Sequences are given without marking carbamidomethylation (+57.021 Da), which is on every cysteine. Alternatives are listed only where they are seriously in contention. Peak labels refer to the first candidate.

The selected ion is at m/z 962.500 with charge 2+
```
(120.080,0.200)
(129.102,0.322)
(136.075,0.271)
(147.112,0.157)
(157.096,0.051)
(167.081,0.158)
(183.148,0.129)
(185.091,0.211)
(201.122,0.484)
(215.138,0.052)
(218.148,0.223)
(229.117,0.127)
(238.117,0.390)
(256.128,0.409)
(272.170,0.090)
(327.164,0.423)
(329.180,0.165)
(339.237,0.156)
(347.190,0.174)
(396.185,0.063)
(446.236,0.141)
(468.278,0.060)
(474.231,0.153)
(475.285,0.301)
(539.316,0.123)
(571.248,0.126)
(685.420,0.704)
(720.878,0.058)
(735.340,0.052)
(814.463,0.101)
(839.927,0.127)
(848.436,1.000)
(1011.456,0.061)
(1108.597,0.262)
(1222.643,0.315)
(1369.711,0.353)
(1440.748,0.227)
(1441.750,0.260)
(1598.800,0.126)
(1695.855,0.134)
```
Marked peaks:
147.112: y1
218.148: y2
347.190: y3
475.285: y4
685.420: y6
814.463: y7
1108.597: y9
1222.643: y10
1369.711: y11
1440.748: y12
720.878: y12++
1598.800: y14
1695.855: y15
848.436: y15++
229.117: b2
129.102: y1-H2O
329.180: y3-H2O
839.927: y15-NH3++
201.122: a2
157.096: internal-PS-CO
167.081: internal-PS-H2O
185.091: internal-PS
238.117: internal-PSA-H2O
256.128: internal-PSA
327.164: internal-PSAA
339.237: internal-PIK
468.278: internal-EPIK
474.231: internal-PSAAF
539.316: internal-PIKEA
120.080: immonium F
1441.750: y12 M+1
Sequence: DIPSAAFNFFEPIKEAK
Certainty: confident
Runners-up: none in contention
Chemical formula: C91H134N20O26; Calculated monoisotopic mass: 1922.9778 Da; Cleavages seen: 12 of 16; Organism: Saccharomyces cerevisiae

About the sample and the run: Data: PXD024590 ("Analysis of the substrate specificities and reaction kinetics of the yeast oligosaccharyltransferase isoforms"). This one is from Saccharomyces cerevisiae. Experimental condition: strain: BY4742 derivative; material: purified oligosaccharyltransferase complex; genotype: OST3 complex only (ost6 deletion, OST3 overexpression, OST4-1D4 tag); extract: tryptic peptides, EndoH deglycosylated. Protease: trypsin. Which instrument and fragmentation? Q Exactive and HCD.